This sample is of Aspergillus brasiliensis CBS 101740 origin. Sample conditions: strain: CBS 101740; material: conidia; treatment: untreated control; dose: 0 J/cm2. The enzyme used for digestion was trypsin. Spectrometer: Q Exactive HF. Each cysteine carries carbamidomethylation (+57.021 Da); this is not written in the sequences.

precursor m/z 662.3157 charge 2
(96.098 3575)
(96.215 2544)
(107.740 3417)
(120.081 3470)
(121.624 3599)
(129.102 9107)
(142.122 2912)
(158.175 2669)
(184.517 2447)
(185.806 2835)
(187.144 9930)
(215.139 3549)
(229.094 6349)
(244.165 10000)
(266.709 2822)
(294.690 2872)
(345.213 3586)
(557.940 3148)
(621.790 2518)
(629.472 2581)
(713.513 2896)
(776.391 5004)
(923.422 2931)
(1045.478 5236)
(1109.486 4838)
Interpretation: LTGEM(ox)SGWTTPK 90%
Error: -0.6 ppm
Bond coverage: 5 of 11
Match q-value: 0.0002
Protein match: Aconitate hydratase, mitochondrial (ASPBRDRAFT_40905, A0A1L9UNG2)
Protein's organism: Aspergillus brasiliensis
Measured neutral mass: 1322.617 Da
Stretches of unproven order: L1-T2, G3-E4, S6-T9, P11-K12
Ions assigned:
  244.165 y2 +PK
  345.213 y3 +T
  776.391 y7
  923.422 y8 +M(ox)
  1109.486 y10 +GE
  215.139 b2 +LT
  129.102 y1-H2O
  187.144 a2